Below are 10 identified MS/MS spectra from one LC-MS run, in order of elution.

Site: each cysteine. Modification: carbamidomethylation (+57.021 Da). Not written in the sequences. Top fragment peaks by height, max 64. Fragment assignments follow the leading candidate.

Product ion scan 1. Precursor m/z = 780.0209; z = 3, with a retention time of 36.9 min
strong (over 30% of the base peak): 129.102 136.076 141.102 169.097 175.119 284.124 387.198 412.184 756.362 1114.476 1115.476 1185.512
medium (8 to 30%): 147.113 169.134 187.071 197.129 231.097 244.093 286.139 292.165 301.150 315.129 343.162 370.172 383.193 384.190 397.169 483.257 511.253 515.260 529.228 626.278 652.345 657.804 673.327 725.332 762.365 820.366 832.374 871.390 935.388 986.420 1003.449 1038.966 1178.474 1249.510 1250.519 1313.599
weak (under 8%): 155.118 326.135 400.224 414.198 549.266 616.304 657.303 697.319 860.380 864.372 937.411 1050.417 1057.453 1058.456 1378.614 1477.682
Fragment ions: 175.119 y1+, 284.124 int. PAD, 1185.512 y12-CH4SO+, 412.184 int. PADQ, 136.076 immonium Y, 387.198 y3+, 1115.476 y11-CH4SO+ isotope, 1114.476 y11-CH4SO+, 756.362 y7-CH4SO+, 169.134 a2+, 871.390 y8-CH4SO+, 197.129 b2+, 673.327 y6+, 244.093 int. GAD, 1250.519 y12+ isotope, 1249.510 y12+, 511.253 b5+, 1178.474 y11+, 315.129 int. ADQ, 626.278 int. PADQVD, 986.420 y9-CH4SO+, 370.172 y3-NH3+, 820.366 y7+, 483.257 a5+, 384.190 int. GTQP, 286.139 int. VDA, 383.193 b4+, 832.374 b16++, 935.388 y8+, 343.162 int. DQV, 515.260 y4+, 414.198 int. ADQV, 1058.456 y10-CH4SO+ isotope, 1050.417 y9+, 1057.453 y10-CH4SO+, 616.304 y5+
Top hit: VPADQVDAYKAGADDM[Oxidation]GTQPDR selected as M+2
Certainty: near certain
Explained intensity: 64%; Source protein: Surface antigen, putative (TDE_2735, Q73J41); Taxon: Treponema denticola; Precursor neutral mass: 2337.041 Da (M+2 peak)

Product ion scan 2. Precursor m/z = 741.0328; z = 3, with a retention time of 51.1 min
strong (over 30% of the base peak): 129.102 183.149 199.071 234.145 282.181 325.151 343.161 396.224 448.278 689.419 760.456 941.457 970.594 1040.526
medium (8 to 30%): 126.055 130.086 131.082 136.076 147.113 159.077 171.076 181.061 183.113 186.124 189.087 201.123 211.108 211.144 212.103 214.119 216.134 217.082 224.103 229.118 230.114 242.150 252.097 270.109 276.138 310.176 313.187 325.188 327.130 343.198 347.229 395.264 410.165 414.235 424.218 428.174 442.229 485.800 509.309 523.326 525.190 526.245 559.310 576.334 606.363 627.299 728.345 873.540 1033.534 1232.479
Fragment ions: 760.456 y7+, 970.594 y9+, 689.419 y6+, 234.145 y2+, 199.071 b2-H2O+, 129.102 y1-H2O+, 448.278 y4+, 396.224 int. NPLA, 282.181 int. PLA, 873.540 y8+, 576.334 y5+, 414.235 int. ALQT, 347.229 y3+, 189.087 a2+, 485.800 y9++, 270.109 b3-H2O+, 147.113 y1+, 212.103 int. AGT-H2O, 217.082 b2+, 313.187 int. ALQ, 325.188 int. NPL, 559.310 y5-NH3+, 130.086 y1-NH3+, 410.165 b8-NH3++, 327.130 b4-H2O+, 343.198 int. LQT, 216.134 y2-H2O+, 428.174 b5-H2O+, 523.326 int. PLALQ, 230.114 int. AGT, 395.264 int. PLAL, 1232.479 b12-H2O+
Top hit: ESAGTDM[Oxidation]KENGNPLALQTLSK selected as M+1
Certainty: near certain
Explained intensity: 54%; Source protein: Lipoprotein (TDE_0186, Q73RA5); Taxon: Treponema denticola; Precursor neutral mass: 2220.077 Da (M+1 peak)

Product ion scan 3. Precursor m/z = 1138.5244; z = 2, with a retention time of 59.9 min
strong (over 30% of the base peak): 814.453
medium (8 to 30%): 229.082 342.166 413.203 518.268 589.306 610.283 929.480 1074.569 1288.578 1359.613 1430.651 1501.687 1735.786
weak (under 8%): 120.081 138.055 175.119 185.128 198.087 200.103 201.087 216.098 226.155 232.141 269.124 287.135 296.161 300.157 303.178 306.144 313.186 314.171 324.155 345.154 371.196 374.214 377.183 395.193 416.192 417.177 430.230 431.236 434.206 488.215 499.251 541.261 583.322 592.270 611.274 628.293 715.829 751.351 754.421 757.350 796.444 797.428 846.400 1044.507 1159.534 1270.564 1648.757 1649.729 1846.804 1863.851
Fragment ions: 814.453 y9+, 342.166 b3+, 229.082 b2+, 413.203 b4+, 1430.651 y15+, 1359.613 y14+, 1501.687 y16+, 929.480 y10+, 1735.786 y18+, 610.283 b6-H2O+, 1288.578 y13+, 518.268 y6+, 589.306 y7+, 1044.507 y11+, 628.293 b6+, 1648.757 y17+, 1159.534 y12+, 797.428 y9-NH3+, 541.261 b5+, 431.236 y5+, 395.193 b4-H2O+, 757.350 b7-H2O+, 324.155 b3-H2O+, 216.098 int. QS, 269.124 int. AQS-H2O, 200.103 int. AQ, 314.171 a3+, 846.400 b8+, 175.119 y1+, 287.135 int. AQS, 226.155 int. PK, 303.178 y3+, 232.141 y2+, 306.144 int. SFA, 201.087 a2+, 313.186 int. IAQ, 300.157 int. DIA, 1270.564 y13-H2O+, 796.444 y9-H2O+, 434.206 int. AQSF, 751.351 y16++, 1863.851 y19+, 198.087 int. QS-H2O, 715.829 y15++, 120.081 immonium F, 377.183 int. SFAA, 185.128 int. IA, 374.214 y4+
Top hit: [Acetyl]-ADIAQSFAAAEDDDPKASGAAGR
Certainty: very likely
Precursor error: -0.5 ppm; Explained intensity: 91%; Source protein: Cytoplasmic filament protein A (cfpA, Q73PF7); Taxon: Treponema denticola; Precursor neutral mass: 2275.034 Da

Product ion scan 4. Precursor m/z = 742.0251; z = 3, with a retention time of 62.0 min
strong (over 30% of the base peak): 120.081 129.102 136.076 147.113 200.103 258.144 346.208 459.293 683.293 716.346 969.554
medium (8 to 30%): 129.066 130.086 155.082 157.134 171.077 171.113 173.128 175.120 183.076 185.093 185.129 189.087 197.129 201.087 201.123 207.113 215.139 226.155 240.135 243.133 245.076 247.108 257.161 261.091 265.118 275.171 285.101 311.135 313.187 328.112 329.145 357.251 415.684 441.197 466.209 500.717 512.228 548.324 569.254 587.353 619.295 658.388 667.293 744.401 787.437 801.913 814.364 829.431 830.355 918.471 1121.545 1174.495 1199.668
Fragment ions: 120.081 immonium F, 129.102 y1-H2O+, 683.293 b6+, 147.113 y1+, 200.103 int. AQ, 459.293 y4+, 258.144 y2-NH3+, 346.208 y3+, 918.471 y8+, 130.086 y1-NH3+, 830.355 b7+, 658.388 y6+, 787.437 y7+, 157.134 int. LA-CO, 173.128 int. SI-CO, 512.228 b4+, 261.091 int. ME, 201.123 int. SI, 311.135 int. EAQ-H2O, 275.171 y2+, 313.187 int. AQL, 257.161 y2-H2O+, 569.254 b5+, 619.295 b6-CH4SO+, 466.209 b8++, 171.077 int. TS-H2O, 201.087 int. EA, 500.717 b9-H2O++, 183.076 int. EA-H2O, 1174.495 b11-H2O+, 285.101 b2+, 415.684 b7++, 329.145 int. EAQ, 587.353 y5+, 189.087 int. TS, 185.129 int. LA, 171.113 int. IG
Top hit: HM[Oxidation]NIGNFTSSSIMEAQLAQK selected as M+1
Certainty: very likely
Explained intensity: 65%; Source protein: Uncharacterized protein (TDE_2708, Q73J68); Taxon: Treponema denticola; Precursor neutral mass: 2223.053 Da (M+1 peak)

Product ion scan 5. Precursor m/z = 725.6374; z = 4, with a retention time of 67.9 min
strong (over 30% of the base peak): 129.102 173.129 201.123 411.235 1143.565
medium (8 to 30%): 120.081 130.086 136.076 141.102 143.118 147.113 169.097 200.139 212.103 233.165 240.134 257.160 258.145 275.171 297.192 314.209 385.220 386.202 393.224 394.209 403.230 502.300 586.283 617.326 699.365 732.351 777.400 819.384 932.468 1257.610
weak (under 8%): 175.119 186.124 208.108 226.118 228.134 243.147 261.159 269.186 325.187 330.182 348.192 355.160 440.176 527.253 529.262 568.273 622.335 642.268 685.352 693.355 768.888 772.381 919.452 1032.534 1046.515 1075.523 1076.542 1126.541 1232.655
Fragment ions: 173.129 a2+, 129.102 y1-H2O+, 201.123 b2+, 1143.565 y10+, 411.235 int. PAKN, 819.384 y7+, 297.192 int. PAK, 777.400 y14++, 120.081 immonium F, 314.209 b3+, 258.145 y2-NH3+, 502.300 y4+, 147.113 y1+, 212.103 int. NP, 169.097 int. PA, 386.202 y3-NH3+, 617.326 y5+, 200.139 int. AK, 1257.610 y11+, 141.102 int. PA-CO, 275.171 y2+, 385.220 y3-H2O+, 257.160 y2-H2O+, 732.351 y6+, 233.165 int. LF-CO, 932.468 y8+, 403.230 y3+, 130.086 y1-NH3+, 261.159 int. LF, 1232.655 b12+, 693.355 y12++, 768.888 y14-NH3++, 330.182 int. LFS-H2O, 1126.541 y10-NH3+, 228.134 int. NL, 1046.515 y9+, 348.192 int. LFS, 622.335 int. PAKNPN, 325.187 int. PNL, 243.147 int. KN
Top hit: SLLFSVKEN[Deamidated]GVGIPAKNPNLSDDVQQK selected as M+1
Certainty: very likely
Explained intensity: 80%; Source protein: Membrane lipoprotein TmpC, putative (TDE_1950, Q73LB5); Taxon: Treponema denticola; Precursor neutral mass: 2898.520 Da (M+1 peak)

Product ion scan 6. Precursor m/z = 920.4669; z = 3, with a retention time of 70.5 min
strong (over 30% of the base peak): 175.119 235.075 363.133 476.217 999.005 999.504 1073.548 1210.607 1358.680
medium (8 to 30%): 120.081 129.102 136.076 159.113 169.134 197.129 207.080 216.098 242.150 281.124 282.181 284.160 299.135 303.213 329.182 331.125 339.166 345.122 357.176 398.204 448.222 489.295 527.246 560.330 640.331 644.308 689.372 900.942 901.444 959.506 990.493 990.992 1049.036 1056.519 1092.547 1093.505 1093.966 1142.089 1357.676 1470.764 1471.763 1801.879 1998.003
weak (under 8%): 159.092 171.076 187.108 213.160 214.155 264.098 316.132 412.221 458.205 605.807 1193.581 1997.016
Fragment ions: 363.133 b3+, 999.504 y17++, 175.119 y1+, 1210.607 y10+, 476.217 b4+, 235.075 b2+, 1073.548 y9+, 1358.680 y11+ isotope, 1357.676 y11+, 169.134 int. VP-CO, 990.992 y17-NH3++, 560.330 y4+, 1092.547 y19++, 299.135 b3-CH4SO+, 959.506 y8+, 197.129 int. VP, 990.493 y17-H2O++, 284.160 int. SVP, 345.122 b3-H2O+, 1471.763 y12+ isotope, 1470.764 y12+, 329.182 int. SQL, 207.080 a2+, 216.098 int. SQ, 1801.879 y15+, 159.113 int. VS-CO, 448.222 a4+, 1142.089 y20++, 242.150 int. QL, 489.295 y3+, 644.308 b6-H2O+, 303.213 y2+, 1049.036 y18++, 120.081 immonium F, 689.372 y5+, 1056.519 y9-NH3+, 412.221 b4-CH4SO+, 213.160 int. LV, 605.807 y10++, 1193.581 y10-NH3+, 187.108 int. VS, 214.155 int. QL-CO, 458.205 b4-H2O+, 159.092 immonium W, 171.076 b2-CH4SO+
Top hit: M[Oxidation]SQLVSVPVSN[Deamidated]ELFHNGNVEAWKR selected as M+1
Certainty: very likely
Explained intensity: 79%; Source protein: Uncharacterized protein (TDE_0843, Q73PF6); Taxon: Treponema denticola; Precursor neutral mass: 2758.379 Da (M+1 peak)

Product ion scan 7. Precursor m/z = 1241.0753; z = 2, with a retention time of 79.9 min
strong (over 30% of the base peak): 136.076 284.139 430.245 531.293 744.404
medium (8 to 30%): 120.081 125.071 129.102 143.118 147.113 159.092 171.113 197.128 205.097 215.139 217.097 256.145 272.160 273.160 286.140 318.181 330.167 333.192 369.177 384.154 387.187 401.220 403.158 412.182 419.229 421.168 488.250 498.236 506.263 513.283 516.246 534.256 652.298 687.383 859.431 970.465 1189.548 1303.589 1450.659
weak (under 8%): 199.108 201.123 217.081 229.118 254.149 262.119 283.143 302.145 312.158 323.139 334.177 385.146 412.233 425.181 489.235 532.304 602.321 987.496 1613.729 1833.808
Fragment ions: 430.245 y3+, 744.404 y7+, 284.139 int. PW, 531.293 y4+, 136.076 immonium Y, 859.431 y8+, 333.192 y2+, 534.256 b5+, 120.081 immonium F, 256.145 int. PW-CO, 387.187 int. GITD, 516.246 b5-H2O+, 205.097 b2+, 171.113 int. GI, 318.181 b3+, 330.167 int. ITD, 970.465 y9-NH3+, 159.092 immonium W, 401.220 b4-H2O+, 272.160 int. GIT, 143.118 int. GI-CO, 687.383 y6+, 215.139 int. IT, 506.263 a5+, 652.298 y12++, 147.113 y1+, 384.154 int. GYY, 419.229 b4+, 197.128 int. IT-H2O, 286.140 int. DIG, 1303.589 y12+, 1450.659 y13+, 1189.548 y11+, 513.283 y4-H2O+, 129.102 y1-H2O+, 987.496 y9+, 217.081 int. TD, 254.149 int. GIT-H2O, 1833.808 y16+, 201.123 int. VT, 312.158 int. ITD-H2O, 412.233 y3-H2O+, 262.119 int. FN, 1613.729 y14+, 425.181 int. YFN, 229.118 int. DI, 334.177 int. IGY, 199.108 int. TP
Top hit: FGITDIGYYFNSDQN[Deamidated]GGVTPWK selected as M+1
Certainty: very likely
Explained intensity: 85%; Source protein: Peptidase S9 prolyl oligopeptidase catalytic domain-containing protein (TDE_0100, Q73RI8); Taxon: Treponema denticola; Precursor neutral mass: 2480.136 Da (M+1 peak)

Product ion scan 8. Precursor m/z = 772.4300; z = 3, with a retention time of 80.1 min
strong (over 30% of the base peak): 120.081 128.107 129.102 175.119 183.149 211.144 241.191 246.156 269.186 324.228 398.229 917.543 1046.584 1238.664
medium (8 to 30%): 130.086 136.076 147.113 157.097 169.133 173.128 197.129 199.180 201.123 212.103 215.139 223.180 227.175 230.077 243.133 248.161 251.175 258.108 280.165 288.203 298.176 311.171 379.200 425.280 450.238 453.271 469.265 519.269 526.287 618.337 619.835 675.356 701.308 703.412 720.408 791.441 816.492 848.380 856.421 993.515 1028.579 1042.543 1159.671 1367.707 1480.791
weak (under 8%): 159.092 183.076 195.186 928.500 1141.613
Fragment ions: 183.149 int. PI-CO, 246.156 y2+, 211.144 int. PI, 1238.664 y12+, 241.191 a2+, 128.107 a1+, 129.102 int. GV-CO, 120.081 immonium F, 269.186 b2+, 398.229 b3+, 324.228 int. PII, 175.119 y1+, 619.835 y12++, 526.287 b5+, 1042.543 y10+, 243.133 int. LE, 251.175 b2-H2O+, 1367.707 y13+, 453.271 int. PIIE, 215.139 int. LE-CO, 469.265 b4+, 791.441 y7+, 157.097 int. GV, 169.133 int. VP-CO, 197.129 int. VP, 227.175 int. II, 1480.791 y14+, 258.108 int. EAG, 199.180 int. II-CO, 720.408 y6+, 519.269 int. PVGGHA, 675.356 y13-H2O++, 311.171 y5++, 928.500 y8+, 1141.613 y11+
Top hit: [Acetyl]-LLEAGVPIIEPVGGHAVFLDAR
Certainty: very likely
Precursor error: -0.1 ppm; Explained intensity: 74%; Source protein: Tyrosine phenol-lyase (tpl, Q73NN4); Taxon: Treponema denticola; Precursor neutral mass: 2314.268 Da

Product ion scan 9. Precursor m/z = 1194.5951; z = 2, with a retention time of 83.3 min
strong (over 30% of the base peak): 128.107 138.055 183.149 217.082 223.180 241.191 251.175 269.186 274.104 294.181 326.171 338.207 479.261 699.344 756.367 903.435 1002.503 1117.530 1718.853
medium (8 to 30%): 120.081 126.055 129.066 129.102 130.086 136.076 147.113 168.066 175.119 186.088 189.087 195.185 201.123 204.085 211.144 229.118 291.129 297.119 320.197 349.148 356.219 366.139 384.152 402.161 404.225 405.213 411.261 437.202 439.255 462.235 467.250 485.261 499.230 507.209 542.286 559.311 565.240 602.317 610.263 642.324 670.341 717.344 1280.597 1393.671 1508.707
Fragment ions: 241.191 a2+, 128.107 a1+, 217.082 int. SE, 756.367 y7+, 903.435 y8+, 326.171 int. PID, 269.186 b2+, 251.175 b2-H2O+, 479.261 y4+, 1002.503 y9+, 1718.853 y15+, 338.207 b3-H2O+, 699.344 y6+, 274.104 int. SEG, 294.181 y2+, 183.149 int. PI-CO, 1117.530 y10+, 717.344 int. PIDLYD, 439.255 int. PIDL, 186.088 int. GQ, 356.219 b3+, 136.076 immonium Y, 1280.597 y11+, 467.250 b4-H2O+, 129.102 y1-H2O+, 642.324 y5+, 402.161 int. SEGQ, 120.081 immonium F, 147.113 y1+, 189.087 int. SE-CO, 1508.707 y13+, 1393.671 y12+, 201.123 int. LS, 229.118 int. ID, 670.341 b6+, 211.144 int. PI, 485.261 b4+, 349.148 int. YGQ, 405.213 y3-NH3+, 130.086 y1-NH3+, 542.286 b5+, 507.209 int. DLYD, 602.317 int. PIDLY, 462.235 y4-NH3+
Top hit: [Acetyl]-LLSEGQPIDLYDVFGGYGQFK
Certainty: very likely
Precursor error: +3.0 ppm; Explained intensity: 81%; Source protein: TldD/PmbA family protein (TDE_1293, Q73N62); Taxon: Treponema denticola; Precursor neutral mass: 2387.176 Da

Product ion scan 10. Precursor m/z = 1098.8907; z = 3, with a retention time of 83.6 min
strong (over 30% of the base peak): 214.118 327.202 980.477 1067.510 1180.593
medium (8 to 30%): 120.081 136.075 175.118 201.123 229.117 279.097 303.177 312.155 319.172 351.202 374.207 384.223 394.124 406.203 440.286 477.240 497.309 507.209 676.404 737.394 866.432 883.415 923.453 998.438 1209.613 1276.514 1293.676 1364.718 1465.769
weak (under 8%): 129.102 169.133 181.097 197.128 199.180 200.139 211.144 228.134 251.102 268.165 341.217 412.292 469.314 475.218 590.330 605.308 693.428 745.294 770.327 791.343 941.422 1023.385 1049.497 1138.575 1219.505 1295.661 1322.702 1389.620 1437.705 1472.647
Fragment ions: 1067.510 y11+, 980.477 y10+, 214.118 b2+, 327.202 b3+, 1180.593 y12+, 1293.676 y13+, 923.453 y9+, 477.240 y5+, 136.075 immonium Y, 406.203 y4+, 737.394 y7+, 440.286 b4+, 175.118 y1+, 120.081 immonium F, 1364.718 y14+, 1465.769 y15+, 319.172 y3+, 1209.613 b13+, 201.123 int. IS, 394.124 int. DYD, 676.404 b7-NH3+, 279.097 int. DY, 866.432 y8+, 229.117 int. LD, 497.309 b5+, 507.209 int. LDYD, 693.428 b7+, 197.128 int. PV, 590.330 y6+, 228.134 int. NI, 251.102 int. DY-CO, 341.217 int. NIL, 268.165 int. LGP, 1049.497 y11-H2O+, 469.314 a5+, 412.292 a4+, 169.133 int. PV-CO, 1322.702 b14+, 200.139 int. NI-CO, 1138.575 b12+
Top hit: VNILGPVSDGDAALDYDLTALISGGEFIASGSR selected as M+1
Certainty: near certain
Explained intensity: 81%; Source protein: Lipoprotein (TDE_0626, Q73Q18); Taxon: Treponema denticola; Precursor neutral mass: 3293.650 Da (M+1 peak)

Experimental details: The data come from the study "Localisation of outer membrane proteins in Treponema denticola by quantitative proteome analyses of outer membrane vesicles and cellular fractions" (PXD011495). Organism: Treponema denticola ATCC 35405. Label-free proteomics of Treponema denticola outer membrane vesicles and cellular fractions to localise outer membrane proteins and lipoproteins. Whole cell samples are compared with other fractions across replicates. SDS-PAGE for 6 min, in-gel trypsin digestion, Orbitrap (Q Exactive) LC-MS/MS, label-free quantification with MaxQuant. Recorded for this sample: strain: ATCC 35405. Protein cleavage by trypsin. Acquired on Q Exactive.